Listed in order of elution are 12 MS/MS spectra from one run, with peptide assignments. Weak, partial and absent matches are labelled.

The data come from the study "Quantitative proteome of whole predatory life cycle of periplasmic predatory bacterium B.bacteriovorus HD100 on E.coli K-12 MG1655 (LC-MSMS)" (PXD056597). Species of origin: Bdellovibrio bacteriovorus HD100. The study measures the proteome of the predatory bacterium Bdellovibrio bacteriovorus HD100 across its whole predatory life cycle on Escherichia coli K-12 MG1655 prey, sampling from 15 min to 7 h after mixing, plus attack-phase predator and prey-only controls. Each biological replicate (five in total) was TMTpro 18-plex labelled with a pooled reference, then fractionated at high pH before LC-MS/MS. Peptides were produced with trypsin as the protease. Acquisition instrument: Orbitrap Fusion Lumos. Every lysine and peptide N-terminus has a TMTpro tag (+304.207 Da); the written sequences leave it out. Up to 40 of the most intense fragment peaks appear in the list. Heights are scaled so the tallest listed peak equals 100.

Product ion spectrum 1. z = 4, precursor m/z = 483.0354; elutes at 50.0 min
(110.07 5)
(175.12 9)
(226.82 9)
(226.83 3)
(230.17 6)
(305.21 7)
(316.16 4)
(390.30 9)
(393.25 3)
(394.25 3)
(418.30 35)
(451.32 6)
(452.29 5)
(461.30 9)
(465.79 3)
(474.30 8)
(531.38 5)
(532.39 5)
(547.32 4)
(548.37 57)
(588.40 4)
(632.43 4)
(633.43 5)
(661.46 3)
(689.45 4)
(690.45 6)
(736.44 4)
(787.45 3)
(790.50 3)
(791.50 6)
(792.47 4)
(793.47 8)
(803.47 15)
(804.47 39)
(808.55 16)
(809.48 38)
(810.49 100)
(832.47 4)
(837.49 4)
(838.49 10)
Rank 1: IVAHATFAHEPK 90%
Modifications: only the fixed ones
Error: -0.2 ppm
Fragment ions:
ion	m/z
imm H	110.07
whole tag	305.21
a_1	390.30
b_1	418.30
y_1	451.32
y_2	548.37
b_3	588.40

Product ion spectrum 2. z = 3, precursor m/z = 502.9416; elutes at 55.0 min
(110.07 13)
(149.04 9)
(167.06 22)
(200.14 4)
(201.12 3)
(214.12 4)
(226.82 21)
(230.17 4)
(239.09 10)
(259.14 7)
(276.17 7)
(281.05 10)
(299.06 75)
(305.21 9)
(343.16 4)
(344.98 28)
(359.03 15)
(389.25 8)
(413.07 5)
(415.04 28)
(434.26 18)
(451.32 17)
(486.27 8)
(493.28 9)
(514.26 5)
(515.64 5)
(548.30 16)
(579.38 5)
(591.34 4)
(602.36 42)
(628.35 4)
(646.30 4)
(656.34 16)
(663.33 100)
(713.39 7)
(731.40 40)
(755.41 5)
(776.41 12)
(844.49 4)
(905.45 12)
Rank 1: ENDLEVNITR 99%
Modifications: only the fixed ones
Error: +1.3 ppm
Fragment ions:
ion	m/z
int VN	214.12
y_2-17	259.14
y_2	276.17
whole tag	305.21
int NDL	343.16
y_3	389.25
b_1	434.26
y_4-17	486.27
b_2	548.30
y_5	602.36
b_3-17	646.30
b_3	663.33
y_6-18	713.39
y_6	731.40
b_4	776.41
y_7	844.49
b_5	905.45

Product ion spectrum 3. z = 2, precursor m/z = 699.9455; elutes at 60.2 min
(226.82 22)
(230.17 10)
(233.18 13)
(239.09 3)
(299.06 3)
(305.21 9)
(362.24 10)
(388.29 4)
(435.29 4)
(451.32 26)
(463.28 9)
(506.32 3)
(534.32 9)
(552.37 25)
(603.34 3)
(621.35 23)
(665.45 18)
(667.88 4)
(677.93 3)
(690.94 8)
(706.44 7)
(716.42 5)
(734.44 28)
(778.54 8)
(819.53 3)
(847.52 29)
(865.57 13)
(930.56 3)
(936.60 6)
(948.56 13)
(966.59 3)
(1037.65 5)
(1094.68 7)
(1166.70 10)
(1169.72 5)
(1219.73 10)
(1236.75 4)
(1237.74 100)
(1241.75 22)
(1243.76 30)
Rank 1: GTASLLTK 99%
Modifications: only the fixed ones
Error: +1.8 ppm
Fragment ions:
ion	m/z
whole tag	305.21
b_1	362.24
a_2	435.29
y_1	451.32
b_2	463.28
a_3	506.32
b_3	534.32
y_2	552.37
b_4-18	603.34
b_4	621.35
y_3	665.45
parent-18(2+)	690.94
a_5	706.44
b_5-18	716.42
b_5	734.44
y_4	778.54
a_6	819.53
b_6	847.52
y_5	865.57
b_7-18	930.56
y_6	936.60
b_7	948.56
y_7	1037.65

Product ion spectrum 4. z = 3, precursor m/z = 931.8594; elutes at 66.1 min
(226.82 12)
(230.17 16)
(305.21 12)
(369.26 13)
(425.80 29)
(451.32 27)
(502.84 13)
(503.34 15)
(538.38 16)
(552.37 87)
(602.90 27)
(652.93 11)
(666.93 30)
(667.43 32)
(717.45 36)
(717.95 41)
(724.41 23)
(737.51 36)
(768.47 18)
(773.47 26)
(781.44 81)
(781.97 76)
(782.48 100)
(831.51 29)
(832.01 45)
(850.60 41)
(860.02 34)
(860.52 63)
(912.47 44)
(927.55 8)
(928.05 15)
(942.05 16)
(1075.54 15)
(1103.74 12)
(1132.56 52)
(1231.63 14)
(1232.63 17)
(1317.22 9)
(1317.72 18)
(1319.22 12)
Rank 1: KLPGVTQTEVGYMGGDTK 99%
Modifications: only the fixed ones
Error: -0.0 ppm
Fragment ions:
ion	m/z
whole tag	305.21
b_1(2+)	369.26
b_2(2+)	425.80
y_1	451.32
b_4(2+)	502.84
b_4(2+) isotope	503.34
y_2	552.37
b_6(2+)	602.90
b_7(2+)	666.93
b_7(2+) isotope	667.43
b_8(2+)	717.45
b_8(2+) isotope	717.95
y_4	724.41
b_1	737.51
y_5	781.44
b_9(2+)	781.97
b_9(2+) isotope	782.48
b_10(2+)	831.51
b_10(2+) isotope	832.01
b_2	850.60
b_11(2+)	860.02
b_11(2+) isotope	860.52
y_6	912.47
y_7	1075.54
b_5	1103.74
y_8	1132.56
y_9	1231.63
y_9 isotope	1232.63

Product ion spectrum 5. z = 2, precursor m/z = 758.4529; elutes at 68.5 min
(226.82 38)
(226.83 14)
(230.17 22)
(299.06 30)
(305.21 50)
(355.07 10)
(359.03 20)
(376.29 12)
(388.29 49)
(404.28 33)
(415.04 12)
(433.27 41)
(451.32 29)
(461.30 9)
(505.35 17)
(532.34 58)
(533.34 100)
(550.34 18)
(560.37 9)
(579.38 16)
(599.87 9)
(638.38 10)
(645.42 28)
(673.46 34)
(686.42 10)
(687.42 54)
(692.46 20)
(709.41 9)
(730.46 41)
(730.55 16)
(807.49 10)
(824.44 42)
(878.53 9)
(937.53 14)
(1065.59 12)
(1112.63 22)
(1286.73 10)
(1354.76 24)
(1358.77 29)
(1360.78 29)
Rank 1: VSFADIQK 99%
Modifications: only the fixed ones
Error: -2.7 ppm
Fragment ions:
ion	m/z
whole tag	305.21
a_1	376.29
b_1	404.28
y_1	451.32
y_2	579.38
b_3	638.38
y_3	692.46
b_4	709.41
y_4	807.49
b_5	824.44
y_5	878.53
b_6	937.53
b_7	1065.59
y_7	1112.63

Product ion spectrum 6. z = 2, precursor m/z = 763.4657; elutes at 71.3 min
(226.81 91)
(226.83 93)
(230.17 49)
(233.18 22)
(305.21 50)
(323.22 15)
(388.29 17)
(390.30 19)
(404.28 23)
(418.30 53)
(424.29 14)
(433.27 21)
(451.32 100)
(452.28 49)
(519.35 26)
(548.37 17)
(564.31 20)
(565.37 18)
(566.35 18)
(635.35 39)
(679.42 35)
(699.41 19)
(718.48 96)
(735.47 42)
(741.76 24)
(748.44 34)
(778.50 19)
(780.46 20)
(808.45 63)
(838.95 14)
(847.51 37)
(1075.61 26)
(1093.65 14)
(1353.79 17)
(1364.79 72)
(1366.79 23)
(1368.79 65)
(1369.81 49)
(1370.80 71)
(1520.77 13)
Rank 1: QMAIVLDK 99%
Modifications: only the fixed ones
Error: -1.7 ppm
Fragment ions:
ion	m/z
whole tag	305.21
b_1	433.27
y_1	451.32
b_2	564.31
y_2	566.35
b_3	635.35
y_3	679.42
b_4	748.44
y_4	778.50
b_5	847.51
b_7	1075.61
y_7	1093.65

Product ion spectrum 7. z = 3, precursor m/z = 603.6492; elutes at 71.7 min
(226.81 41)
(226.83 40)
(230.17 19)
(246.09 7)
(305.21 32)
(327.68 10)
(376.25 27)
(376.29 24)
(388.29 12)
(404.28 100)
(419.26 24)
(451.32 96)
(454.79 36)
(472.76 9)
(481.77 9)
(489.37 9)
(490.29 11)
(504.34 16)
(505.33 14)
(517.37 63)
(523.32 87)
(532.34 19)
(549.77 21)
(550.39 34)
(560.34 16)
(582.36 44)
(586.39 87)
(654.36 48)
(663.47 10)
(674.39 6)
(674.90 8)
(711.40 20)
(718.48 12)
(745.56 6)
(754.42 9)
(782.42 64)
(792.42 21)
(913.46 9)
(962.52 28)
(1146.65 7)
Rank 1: AFMQMNAEMK 99%
Modifications: only the fixed ones
Error: -1.2 ppm
Fragment ions:
ion	m/z
whole tag	305.21
b_1	376.25
y_1	451.32
b_2	523.32
y_2	582.36
b_3	654.36
y_3	711.40
a_4	754.42
b_4	782.42
b_5	913.46

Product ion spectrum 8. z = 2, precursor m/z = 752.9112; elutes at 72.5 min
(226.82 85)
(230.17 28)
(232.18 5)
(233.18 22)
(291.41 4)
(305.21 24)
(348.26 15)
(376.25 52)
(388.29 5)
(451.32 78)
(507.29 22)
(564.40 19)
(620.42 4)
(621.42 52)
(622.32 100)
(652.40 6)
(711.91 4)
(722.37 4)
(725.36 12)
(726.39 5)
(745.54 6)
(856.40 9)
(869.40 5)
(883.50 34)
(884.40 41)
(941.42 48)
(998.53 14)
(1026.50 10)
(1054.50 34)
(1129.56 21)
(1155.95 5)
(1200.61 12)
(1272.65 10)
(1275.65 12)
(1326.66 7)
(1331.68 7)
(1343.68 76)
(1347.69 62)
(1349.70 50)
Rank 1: AMDMMGIK 99%
Modifications: only the fixed ones
Error: -2.0 ppm
Fragment ions:
ion	m/z
whole tag	305.21
a_1	348.26
b_1	376.25
y_1	451.32
b_2	507.29
y_2	564.40
y_3	621.42
b_3	622.32
a_5	856.40
y_5	883.50
b_5	884.40
b_6	941.42
y_6	998.53
a_7	1026.50
b_7	1054.50
y_7	1129.56

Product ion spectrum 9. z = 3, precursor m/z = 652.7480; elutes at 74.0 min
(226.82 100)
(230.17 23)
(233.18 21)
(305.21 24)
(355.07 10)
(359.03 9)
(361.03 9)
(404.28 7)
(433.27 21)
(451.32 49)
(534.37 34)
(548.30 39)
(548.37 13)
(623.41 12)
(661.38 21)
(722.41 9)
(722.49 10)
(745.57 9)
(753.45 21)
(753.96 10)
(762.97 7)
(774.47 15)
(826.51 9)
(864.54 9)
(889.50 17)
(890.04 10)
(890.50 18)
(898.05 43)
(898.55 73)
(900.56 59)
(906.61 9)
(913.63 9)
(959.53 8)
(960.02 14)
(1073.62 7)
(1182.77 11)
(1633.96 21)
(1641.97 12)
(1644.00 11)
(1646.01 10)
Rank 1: QDIIDALKK 99%
Modifications: only the fixed ones
Error: -0.8 ppm
Fragment ions:
ion	m/z
whole tag	305.21
b_1	433.27
y_1	451.32
y_4(2+)	534.37
b_2	548.30
b_3	661.38
y_8-17(2+)	753.96
b_4	774.47
b_5	889.50
b_5 isotope	890.50
b_7	1073.62
y_5	1182.77

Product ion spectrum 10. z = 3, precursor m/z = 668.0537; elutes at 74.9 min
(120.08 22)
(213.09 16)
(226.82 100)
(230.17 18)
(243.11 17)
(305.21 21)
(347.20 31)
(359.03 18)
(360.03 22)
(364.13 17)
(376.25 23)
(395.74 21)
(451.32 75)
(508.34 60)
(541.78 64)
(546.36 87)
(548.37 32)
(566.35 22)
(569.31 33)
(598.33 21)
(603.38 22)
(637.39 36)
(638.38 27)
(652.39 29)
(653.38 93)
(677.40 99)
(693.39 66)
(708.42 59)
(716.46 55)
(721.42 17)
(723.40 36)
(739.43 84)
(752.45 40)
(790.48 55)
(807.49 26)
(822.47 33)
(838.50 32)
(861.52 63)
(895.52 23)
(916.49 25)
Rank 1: YLSAVGNQLVSDK 80%; AGLM[Oxidation]FNQLVAEGK 15%
The fragments do not clearly separate these candidates.
Fragment ions for the first candidate:
ion	m/z
whole tag	305.21
y_1	451.32
y_2	566.35
y_3	653.38
b_4-18	721.42
b_4	739.43
y_4	752.45
b_5	838.50
b_6	895.52

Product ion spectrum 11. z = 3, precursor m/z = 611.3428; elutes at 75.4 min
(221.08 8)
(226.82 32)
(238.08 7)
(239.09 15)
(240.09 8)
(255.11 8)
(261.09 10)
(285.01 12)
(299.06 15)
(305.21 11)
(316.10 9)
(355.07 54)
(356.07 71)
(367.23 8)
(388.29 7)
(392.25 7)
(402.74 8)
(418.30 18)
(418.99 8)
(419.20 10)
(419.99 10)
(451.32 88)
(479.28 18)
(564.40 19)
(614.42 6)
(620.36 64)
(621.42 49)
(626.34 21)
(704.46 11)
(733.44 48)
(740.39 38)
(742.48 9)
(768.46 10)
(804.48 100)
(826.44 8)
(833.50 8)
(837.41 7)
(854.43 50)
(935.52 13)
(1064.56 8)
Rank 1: LSDLAMEM[Oxidation]GLK 99%
Modifications: oxidation on M8
Error: -0.8 ppm
Fragment ions:
ion	m/z
int ME	261.09
whole tag	305.21
b_1	418.30
y_1	451.32
y_2	564.40
b_3	620.36
y_3	621.42
y_4-64	704.46
b_4	733.44
y_4	768.46
b_5	804.48
y_5-64	833.50
b_6	935.52
b_7	1064.56

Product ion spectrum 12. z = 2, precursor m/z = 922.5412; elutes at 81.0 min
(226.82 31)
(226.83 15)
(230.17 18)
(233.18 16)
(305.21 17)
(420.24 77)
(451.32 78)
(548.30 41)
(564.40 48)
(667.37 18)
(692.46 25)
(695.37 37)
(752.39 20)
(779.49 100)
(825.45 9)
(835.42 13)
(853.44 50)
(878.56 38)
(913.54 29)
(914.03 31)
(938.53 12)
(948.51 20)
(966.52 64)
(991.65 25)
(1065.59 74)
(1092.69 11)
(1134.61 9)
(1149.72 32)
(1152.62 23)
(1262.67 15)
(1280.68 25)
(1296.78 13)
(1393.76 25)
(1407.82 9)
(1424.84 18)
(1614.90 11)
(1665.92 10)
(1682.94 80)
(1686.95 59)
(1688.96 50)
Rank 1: DQFGTLVSQLK 99%
Modifications: only the fixed ones
Error: -1.2 ppm
Fragment ions:
ion	m/z
whole tag	305.21
b_1	420.24
y_1	451.32
b_2	548.30
y_2	564.40
a_3	667.37
y_3	692.46
b_3	695.37
b_4	752.39
y_4	779.49
a_5	825.45
b_5-18	835.42
b_5	853.44
y_5	878.56
parent-18(2+)	913.54
parent-17(2+)	914.03
a_6	938.53
b_6-18	948.51
b_6	966.52
y_6	991.65
b_7	1065.59
y_7	1092.69
b_8-18	1134.61
y_8	1149.72
b_8	1152.62
b_9-18	1262.67
b_9	1280.68
y_9	1296.78
b_10	1393.76
y_10-17	1407.82
y_10	1424.84